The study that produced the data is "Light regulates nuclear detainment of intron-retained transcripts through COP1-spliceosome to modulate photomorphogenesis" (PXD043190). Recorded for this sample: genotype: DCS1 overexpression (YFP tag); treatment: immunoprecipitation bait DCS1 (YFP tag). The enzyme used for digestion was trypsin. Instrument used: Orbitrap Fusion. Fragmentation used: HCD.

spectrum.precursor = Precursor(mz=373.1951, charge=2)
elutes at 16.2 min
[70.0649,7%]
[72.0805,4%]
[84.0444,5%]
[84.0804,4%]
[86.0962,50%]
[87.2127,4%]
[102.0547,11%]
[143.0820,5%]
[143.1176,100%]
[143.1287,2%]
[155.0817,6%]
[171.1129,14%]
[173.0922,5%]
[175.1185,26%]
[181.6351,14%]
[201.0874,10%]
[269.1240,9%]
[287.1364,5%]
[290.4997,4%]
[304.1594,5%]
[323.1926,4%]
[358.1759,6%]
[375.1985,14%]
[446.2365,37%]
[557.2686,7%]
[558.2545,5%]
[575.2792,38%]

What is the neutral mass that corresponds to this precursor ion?
Subtract 1.00728 from the m/z and multiply the result by 2: 744.376 Da.

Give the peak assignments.
| m/z | ion |
|---|---|
| 84.0444 | imm E-H2O |
| 86.0962 | imm L/I |
| 102.0547 | imm E |
| 143.0820 | int. AA |
| 143.1176 | a2 |
| 171.1129 | b2 |
| 173.0922 | int. EA-CO |
| 175.1185 | y1 |
| 201.0874 | int. EA |
| 287.1364 | y2-NH3 |
| 304.1594 | y2 |
| 358.1759 | y3-NH3 |
| 375.1985 | y3 |
| 446.2365 | y4 |
| 557.2686 | y5-H2O |
| 558.2545 | y5-NH3 |
| 575.2792 | y5 |

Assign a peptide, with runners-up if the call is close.
GLEAAER [98%]